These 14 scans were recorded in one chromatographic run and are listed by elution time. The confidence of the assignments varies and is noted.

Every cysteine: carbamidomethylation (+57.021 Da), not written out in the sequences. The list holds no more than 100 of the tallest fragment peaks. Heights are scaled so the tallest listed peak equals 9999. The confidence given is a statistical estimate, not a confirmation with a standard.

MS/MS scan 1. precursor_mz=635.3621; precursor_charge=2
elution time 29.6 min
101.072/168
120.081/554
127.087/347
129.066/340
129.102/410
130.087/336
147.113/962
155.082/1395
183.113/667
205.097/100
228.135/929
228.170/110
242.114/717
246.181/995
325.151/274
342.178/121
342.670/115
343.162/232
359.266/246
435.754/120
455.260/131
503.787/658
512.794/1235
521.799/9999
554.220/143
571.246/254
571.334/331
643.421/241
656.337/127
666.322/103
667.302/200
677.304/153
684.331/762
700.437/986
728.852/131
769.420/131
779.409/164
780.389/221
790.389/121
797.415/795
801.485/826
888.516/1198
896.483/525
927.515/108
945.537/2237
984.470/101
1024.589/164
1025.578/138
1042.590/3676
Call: unidentified

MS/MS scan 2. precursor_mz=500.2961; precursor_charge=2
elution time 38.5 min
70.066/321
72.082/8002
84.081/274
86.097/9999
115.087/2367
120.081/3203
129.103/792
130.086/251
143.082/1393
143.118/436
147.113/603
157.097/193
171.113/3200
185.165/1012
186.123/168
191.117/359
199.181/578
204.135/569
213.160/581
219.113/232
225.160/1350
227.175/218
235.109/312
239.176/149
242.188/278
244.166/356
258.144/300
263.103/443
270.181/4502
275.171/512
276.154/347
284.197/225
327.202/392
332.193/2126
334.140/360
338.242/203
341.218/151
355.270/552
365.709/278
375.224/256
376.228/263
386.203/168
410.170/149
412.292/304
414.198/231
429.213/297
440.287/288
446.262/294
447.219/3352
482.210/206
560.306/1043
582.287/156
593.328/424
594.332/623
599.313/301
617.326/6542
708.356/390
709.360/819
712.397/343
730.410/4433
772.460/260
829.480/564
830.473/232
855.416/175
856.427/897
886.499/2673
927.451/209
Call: LVVQIDNAK (90%)
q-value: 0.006
Marked peaks: 72.082 (Imm-V) | 84.081 (Imm-K-NH3) | 86.097 (Imm-L/I) | 129.103 (y_1-H2O) | 130.086 (y_1-NH3) | 147.113 (y_1) | 185.165 (a_2) | 213.160 (b_2) | 327.202 (int. VVQ) | 332.193 (y_3) | 341.218 (int. VQI) | 412.292 (a_4) | 414.198 (int. IDNA) | 429.213 (y_4-H2O) | 440.287 (b_4) | 447.219 (y_4) | 560.306 (y_5) | 886.499 (y_8)
Probably mixed in: AAFDFAVEK/2 at m/z 499.25, with 143.082 (b_2) | 276.154 (y_2) | 375.224 (y_3) | 446.262 (y_4) | 593.328 (y_5) | 708.356 (y_6) | 855.416 (y_7)

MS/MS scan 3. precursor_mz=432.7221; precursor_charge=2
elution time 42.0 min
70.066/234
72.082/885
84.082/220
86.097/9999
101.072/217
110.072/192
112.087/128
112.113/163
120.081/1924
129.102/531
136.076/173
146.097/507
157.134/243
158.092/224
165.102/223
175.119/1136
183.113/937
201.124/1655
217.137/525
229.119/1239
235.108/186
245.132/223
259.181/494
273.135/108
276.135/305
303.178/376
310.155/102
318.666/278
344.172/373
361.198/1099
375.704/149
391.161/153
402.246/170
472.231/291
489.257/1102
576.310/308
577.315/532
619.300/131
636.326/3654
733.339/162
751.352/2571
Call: RMDSSIR (55%)
Marked peaks: 86.097 (Imm-L/I) | 112.087 (Imm-R-NH3) | 158.092 (y_1-NH3) | 175.119 (y_1) | 577.315 (y_5)

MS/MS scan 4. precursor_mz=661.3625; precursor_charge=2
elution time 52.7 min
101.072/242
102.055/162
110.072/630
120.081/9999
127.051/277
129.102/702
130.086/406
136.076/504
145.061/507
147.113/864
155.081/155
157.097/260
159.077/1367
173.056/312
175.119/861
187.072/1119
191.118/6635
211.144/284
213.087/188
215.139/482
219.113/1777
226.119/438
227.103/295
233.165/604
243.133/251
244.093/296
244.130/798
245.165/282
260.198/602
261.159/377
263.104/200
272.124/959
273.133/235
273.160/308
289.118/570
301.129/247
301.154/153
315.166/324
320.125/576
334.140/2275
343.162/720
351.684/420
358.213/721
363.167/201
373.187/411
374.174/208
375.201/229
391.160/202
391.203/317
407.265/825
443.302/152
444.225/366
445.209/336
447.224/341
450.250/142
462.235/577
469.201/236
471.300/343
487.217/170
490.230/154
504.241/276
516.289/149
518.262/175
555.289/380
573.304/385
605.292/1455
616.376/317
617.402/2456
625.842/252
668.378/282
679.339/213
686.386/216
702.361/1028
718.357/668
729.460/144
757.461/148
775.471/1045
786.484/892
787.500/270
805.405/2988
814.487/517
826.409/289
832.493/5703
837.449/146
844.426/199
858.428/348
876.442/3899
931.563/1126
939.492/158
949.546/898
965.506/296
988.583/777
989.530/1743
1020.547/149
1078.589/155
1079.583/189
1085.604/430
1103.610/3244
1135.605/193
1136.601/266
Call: no confident match
Part of the spectrum fits: DAFLASLTEAER/2 at m/z 661.83, with 175.119 (y_1) | 187.072 (b_2) | 334.140 (b_3) | 375.201 (y_3) | 447.224 (b_4) | 504.241 (y_4) | 518.262 (b_5) | 605.292 (b_6) | 805.405 (y_7) | 876.442 (y_8) | 989.530 (y_9) | 1136.601 (y_10)

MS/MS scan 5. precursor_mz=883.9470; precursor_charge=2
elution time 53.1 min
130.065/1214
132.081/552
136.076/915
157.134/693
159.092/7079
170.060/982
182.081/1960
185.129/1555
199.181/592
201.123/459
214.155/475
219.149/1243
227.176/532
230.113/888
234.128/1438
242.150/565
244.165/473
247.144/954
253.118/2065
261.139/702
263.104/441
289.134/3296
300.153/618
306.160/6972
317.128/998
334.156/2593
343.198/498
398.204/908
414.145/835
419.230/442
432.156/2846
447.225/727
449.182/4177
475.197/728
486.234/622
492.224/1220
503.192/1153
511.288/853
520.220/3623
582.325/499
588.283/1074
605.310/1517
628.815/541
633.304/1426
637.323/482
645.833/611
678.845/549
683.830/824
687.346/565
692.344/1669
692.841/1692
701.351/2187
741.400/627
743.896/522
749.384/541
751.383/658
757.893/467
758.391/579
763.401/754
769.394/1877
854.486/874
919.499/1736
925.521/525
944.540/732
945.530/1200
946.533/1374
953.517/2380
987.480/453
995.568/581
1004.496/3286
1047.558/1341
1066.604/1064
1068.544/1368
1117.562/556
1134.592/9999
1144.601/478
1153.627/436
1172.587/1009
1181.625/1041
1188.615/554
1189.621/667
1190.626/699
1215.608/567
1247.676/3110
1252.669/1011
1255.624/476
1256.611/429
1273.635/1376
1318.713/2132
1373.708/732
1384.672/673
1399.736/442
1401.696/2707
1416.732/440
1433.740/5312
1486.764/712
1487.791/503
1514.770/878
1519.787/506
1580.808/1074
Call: unidentified

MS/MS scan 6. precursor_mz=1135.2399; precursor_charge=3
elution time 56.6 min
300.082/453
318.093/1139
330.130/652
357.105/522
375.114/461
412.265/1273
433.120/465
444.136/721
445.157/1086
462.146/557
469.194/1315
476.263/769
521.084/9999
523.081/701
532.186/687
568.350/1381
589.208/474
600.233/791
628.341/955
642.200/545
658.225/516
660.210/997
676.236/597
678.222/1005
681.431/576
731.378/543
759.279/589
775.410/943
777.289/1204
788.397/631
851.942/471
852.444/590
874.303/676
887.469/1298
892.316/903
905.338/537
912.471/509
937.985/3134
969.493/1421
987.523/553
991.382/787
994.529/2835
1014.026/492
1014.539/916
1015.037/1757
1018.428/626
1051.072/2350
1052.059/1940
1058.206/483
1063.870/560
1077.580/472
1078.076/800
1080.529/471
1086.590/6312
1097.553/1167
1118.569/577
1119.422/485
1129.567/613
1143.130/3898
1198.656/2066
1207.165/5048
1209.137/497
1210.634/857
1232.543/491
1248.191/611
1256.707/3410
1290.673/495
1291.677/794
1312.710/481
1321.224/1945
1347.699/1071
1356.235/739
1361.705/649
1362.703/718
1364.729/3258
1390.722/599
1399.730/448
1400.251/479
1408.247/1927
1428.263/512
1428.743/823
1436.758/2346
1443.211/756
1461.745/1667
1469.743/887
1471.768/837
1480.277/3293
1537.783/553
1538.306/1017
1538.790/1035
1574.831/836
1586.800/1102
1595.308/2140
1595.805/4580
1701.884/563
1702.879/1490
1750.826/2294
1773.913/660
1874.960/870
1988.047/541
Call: unassigned

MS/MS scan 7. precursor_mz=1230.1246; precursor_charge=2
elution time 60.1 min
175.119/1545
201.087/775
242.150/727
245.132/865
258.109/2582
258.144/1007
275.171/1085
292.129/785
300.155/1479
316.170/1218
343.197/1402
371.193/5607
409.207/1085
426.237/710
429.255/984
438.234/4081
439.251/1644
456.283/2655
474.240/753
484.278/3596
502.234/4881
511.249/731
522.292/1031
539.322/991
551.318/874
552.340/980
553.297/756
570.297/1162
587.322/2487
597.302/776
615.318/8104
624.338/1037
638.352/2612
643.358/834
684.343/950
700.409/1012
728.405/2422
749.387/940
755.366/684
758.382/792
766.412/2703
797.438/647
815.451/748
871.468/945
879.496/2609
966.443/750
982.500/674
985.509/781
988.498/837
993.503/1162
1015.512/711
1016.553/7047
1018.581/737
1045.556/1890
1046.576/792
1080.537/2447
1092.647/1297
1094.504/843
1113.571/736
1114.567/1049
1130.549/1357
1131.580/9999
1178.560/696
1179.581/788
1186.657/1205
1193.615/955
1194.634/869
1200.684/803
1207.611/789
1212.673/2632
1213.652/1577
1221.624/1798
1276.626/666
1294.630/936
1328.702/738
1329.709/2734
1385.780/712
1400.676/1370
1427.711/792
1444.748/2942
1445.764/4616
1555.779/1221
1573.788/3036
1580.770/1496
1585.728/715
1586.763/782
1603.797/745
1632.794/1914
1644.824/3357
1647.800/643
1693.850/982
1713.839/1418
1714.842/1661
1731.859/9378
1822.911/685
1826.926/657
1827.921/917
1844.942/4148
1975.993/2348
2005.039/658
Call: not identified

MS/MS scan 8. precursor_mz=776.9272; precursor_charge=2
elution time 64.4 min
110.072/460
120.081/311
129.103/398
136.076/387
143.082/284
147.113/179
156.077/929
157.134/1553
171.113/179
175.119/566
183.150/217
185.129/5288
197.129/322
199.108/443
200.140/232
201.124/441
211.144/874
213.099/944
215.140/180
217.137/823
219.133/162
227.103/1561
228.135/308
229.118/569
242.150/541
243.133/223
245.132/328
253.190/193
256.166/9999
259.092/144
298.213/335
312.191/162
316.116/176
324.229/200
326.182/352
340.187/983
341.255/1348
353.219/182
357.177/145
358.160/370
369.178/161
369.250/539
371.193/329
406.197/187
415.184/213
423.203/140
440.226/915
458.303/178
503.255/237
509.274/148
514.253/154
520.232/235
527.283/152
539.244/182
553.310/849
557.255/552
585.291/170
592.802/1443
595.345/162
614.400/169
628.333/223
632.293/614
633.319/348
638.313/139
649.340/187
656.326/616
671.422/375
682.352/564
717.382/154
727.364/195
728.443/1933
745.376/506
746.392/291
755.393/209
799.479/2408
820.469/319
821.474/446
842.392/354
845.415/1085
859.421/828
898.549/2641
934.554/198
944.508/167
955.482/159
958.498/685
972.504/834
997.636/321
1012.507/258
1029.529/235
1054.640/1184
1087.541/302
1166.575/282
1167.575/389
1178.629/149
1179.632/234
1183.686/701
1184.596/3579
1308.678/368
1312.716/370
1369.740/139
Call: unidentified
Part of the spectrum fits: AAVEEGVVAGGGVALVR/2 at m/z 777.44, with 143.082 (b_2) | 175.119 (y_1) | 242.150 (b_3) | 371.193 (b_4) | 458.303 (y_4) | 557.255 (b_6) | 614.400 (y_6) | 656.326 (b_7) | 671.422 (y_7) | 728.443 (y_8) | 755.393 (b_8) | 799.479 (y_9) | 898.549 (y_10) | 1054.640 (y_12) | 1183.686 (y_13) | 1312.716 (y_14)

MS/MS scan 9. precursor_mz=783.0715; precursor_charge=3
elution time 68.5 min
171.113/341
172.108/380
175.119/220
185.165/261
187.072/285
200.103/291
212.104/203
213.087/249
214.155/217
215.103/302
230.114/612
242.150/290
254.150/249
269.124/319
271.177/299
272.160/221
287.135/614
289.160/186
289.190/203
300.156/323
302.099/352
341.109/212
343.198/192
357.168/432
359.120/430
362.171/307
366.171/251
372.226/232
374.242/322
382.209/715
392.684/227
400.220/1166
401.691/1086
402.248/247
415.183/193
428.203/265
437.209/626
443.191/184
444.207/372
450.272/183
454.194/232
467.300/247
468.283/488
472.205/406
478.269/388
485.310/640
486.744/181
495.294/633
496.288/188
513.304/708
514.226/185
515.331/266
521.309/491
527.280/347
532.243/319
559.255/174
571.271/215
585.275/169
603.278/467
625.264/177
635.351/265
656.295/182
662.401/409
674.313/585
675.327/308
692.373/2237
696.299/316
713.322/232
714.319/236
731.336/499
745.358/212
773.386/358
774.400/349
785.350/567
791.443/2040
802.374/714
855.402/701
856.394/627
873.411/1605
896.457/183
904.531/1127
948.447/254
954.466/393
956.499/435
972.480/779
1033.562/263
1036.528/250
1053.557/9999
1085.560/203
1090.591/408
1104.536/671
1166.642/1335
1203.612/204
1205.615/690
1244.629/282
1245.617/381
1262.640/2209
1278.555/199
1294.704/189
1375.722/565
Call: no confident match

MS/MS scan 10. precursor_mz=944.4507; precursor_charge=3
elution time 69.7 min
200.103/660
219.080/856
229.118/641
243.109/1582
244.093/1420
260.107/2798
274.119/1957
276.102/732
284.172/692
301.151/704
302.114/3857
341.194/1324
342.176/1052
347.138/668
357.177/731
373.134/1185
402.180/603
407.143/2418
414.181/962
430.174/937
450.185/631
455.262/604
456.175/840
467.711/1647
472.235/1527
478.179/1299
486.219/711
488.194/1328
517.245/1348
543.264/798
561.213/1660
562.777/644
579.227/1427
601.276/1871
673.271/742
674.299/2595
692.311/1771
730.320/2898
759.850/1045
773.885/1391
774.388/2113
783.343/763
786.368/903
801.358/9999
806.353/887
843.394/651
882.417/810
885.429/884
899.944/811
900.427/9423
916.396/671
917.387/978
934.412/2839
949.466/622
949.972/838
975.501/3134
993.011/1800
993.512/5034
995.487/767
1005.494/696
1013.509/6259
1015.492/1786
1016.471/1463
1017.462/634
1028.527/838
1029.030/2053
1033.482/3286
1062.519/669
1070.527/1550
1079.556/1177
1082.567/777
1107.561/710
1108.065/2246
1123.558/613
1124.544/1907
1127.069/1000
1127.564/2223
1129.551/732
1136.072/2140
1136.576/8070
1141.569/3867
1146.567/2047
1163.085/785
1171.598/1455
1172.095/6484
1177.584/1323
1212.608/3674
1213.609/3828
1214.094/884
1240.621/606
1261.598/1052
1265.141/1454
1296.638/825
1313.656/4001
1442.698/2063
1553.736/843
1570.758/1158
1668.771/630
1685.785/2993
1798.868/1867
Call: M[+15.9949]GAMATINQVIDQETAQLVAEEMGHK (60%); alternatively MGAM[+15.9949]ATINQVIDQETAQLVAEEMGHK (35%)
Too few site-determining ions to place the modification firmly.
Protein match: Translation initiation factor IF-2 (infB, Q7MYY7)
Marked peaks under the best match: 200.103 (int. AQ) | 229.118 (int. ID) | 243.109 (int. NQ) | 244.093 (int. DQ) | 260.107 (int. GAM) | 274.119 (int. AMA) | 276.102 (b_3) | 284.172 (y_2) | 301.151 (int. TAQ) | 341.194 (y_3) | 342.176 (int. NQV) | 357.177 (int. IDQ) | 373.134 (int. DQE) | 407.143 (b_4) | 414.181 (b_5-CH4SO) | 450.185 (a_5) | 455.262 (int. INQV) | 472.235 (y_4) | 478.179 (b_5) | 486.219 (int. IDQE) | 561.213 (b_6-H2O) | 562.777 (y_10-NH3++) | 579.227 (b_6) | 601.276 (y_5) | 674.299 (b_7-H2O) | 692.311 (b_7) | 730.320 (y_6) | 783.343 (y_7-H2O) | 801.358 (y_7) | 806.353 (b_8) | 843.394 (y_15++) | 882.417 (y_8-H2O) | 899.944 (y_16++) | 900.427 (y_8) | 916.396 (b_9-H2O) | 917.387 (b_9-NH3) | 934.412 (b_9) | 949.466 (y_17++) | 949.972 (y_17++ isotope) | 1005.494 (a_10) | 1013.509 (y_9) | 1033.482 (b_10) | 1070.527 (y_19++) | 1082.567 (b_11-CH4SO) | 1123.558 (y_10-H2O) | 1124.544 (y_10-NH3) | 1127.069 (y_20++) | 1127.564 (y_20++ isotope) | 1141.569 (y_10) | 1146.567 (b_11) | 1177.584 (y_21++) | 1212.608 (y_11) | 1213.609 (y_11 isotope) | 1261.598 (b_12) | 1296.638 (y_12-NH3) | 1313.656 (y_12) | 1442.698 (y_13) | 1553.736 (y_14-NH3) | 1570.758 (y_14) | 1668.771 (y_15-NH3) | 1685.785 (y_15) | 1798.868 (y_16)

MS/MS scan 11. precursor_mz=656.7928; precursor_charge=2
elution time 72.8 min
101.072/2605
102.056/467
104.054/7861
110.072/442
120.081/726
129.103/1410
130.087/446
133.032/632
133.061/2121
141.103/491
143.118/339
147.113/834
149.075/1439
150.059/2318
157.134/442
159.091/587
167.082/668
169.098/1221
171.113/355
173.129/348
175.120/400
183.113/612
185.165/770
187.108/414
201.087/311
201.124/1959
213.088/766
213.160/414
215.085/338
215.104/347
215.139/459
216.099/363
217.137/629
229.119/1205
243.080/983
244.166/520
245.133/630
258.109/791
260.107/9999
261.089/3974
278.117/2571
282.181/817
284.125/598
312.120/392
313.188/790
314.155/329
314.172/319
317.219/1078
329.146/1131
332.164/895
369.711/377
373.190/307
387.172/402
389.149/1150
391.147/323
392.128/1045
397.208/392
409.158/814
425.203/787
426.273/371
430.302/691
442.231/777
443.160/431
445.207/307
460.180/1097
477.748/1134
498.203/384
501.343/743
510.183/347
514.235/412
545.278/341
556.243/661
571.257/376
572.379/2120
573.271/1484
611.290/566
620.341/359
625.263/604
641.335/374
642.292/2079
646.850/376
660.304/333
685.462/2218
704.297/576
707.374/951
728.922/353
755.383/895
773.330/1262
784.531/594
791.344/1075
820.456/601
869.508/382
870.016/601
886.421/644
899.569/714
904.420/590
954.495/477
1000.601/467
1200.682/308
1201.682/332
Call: unknown

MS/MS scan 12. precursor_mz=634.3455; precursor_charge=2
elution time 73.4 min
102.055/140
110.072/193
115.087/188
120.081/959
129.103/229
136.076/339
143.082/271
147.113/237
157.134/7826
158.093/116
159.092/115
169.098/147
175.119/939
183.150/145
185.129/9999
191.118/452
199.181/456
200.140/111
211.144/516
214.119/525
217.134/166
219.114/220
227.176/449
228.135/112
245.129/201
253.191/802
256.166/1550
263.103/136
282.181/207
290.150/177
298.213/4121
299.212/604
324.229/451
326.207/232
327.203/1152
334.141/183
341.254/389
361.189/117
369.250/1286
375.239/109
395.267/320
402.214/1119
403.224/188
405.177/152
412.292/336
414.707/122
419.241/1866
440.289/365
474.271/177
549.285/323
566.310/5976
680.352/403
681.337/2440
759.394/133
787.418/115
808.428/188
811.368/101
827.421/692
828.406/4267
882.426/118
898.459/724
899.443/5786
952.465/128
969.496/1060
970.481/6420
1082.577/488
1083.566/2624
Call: unknown

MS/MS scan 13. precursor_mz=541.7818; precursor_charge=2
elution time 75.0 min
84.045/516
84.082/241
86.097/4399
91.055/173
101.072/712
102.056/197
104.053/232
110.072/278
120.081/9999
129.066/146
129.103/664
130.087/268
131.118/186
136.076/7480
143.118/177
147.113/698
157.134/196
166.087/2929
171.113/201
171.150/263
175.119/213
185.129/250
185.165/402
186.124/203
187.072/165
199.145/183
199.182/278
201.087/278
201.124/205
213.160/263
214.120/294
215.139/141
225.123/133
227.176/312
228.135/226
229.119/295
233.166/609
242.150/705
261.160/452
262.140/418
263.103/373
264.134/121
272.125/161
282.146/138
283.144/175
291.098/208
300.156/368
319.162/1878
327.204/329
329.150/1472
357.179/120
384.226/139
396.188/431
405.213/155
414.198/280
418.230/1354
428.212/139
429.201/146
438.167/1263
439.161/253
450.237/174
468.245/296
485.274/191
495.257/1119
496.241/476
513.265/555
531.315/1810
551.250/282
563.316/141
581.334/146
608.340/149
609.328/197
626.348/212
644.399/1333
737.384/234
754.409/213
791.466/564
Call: no confident match

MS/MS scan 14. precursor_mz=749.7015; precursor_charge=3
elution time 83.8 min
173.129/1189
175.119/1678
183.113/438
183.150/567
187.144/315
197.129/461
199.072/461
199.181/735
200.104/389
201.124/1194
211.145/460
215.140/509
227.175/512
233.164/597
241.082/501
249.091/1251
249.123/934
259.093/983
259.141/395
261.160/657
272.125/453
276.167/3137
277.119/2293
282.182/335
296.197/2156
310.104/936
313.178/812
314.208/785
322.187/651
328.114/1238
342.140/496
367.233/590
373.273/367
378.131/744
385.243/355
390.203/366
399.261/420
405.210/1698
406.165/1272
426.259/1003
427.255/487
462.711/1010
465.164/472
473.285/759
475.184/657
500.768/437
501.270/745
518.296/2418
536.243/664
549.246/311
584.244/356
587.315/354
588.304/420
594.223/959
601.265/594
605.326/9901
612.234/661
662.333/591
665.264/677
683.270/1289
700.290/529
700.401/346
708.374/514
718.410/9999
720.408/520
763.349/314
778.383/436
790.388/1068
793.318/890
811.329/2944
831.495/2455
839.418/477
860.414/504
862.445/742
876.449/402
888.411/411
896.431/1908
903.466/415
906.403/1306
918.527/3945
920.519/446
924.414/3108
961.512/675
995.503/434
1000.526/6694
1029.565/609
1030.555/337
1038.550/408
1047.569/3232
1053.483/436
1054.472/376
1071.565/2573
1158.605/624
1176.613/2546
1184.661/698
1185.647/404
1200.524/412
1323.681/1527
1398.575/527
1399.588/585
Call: M[+15.9949]TESFAQLFEESLLSIETR (90%)
Marked peaks: 173.129 (int. SL-CO) | 175.119 (y_1) | 183.113 (int. SL-H2O) | 199.181 (int. LL-CO) | 200.104 (int. AQ) | 201.124 (int. SL) | 227.175 (int. LL) | 233.164 (int. LF-CO) | 241.082 (int. EE-H2O) | 249.091 (b_2) | 249.123 (int. FE-CO) | 259.093 (int. EE) | 259.141 (y_2-NH3) | 261.160 (int. LF) | 276.167 (y_2) | 277.119 (int. FE) | 296.197 (int. SLL-H2O) | 314.208 (int. SLL) | 378.131 (b_3) | 390.203 (int. LFE) | 405.210 (y_3) | 406.165 (int. FEE) | 465.164 (b_4) | 501.270 (y_4-NH3) | 518.296 (y_4) | 584.244 (a_5) | 587.315 (y_5-H2O) | 588.304 (y_5-NH3) | 594.223 (b_5-H2O) | 605.326 (y_5) | 612.234 (b_5) | 665.264 (b_6-H2O) | 683.270 (b_6) | 700.401 (y_6-H2O) | 718.410 (y_6) | 793.318 (b_7-H2O) | 811.329 (b_7) | 831.495 (y_7) | 860.414 (b_8-CH4SO) | 896.431 (a_8) | 906.403 (b_8-H2O) | 918.527 (y_8) | 924.414 (b_8) | 1029.565 (y_9-H2O) | 1030.555 (y_9-H2O isotope) | 1047.569 (y_9) | 1158.605 (y_10-H2O) | 1176.613 (y_10) | 1200.524 (b_10) | 1323.681 (y_11)

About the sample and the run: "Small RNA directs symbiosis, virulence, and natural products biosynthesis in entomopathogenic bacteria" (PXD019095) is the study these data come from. The sample originates from Photorhabdus laumondii. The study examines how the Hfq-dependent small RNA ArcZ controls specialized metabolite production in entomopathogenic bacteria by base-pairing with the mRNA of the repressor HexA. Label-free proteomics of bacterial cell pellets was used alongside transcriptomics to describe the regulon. Cleavage enzyme: trypsin. Analysis was carried out on Q Exactive.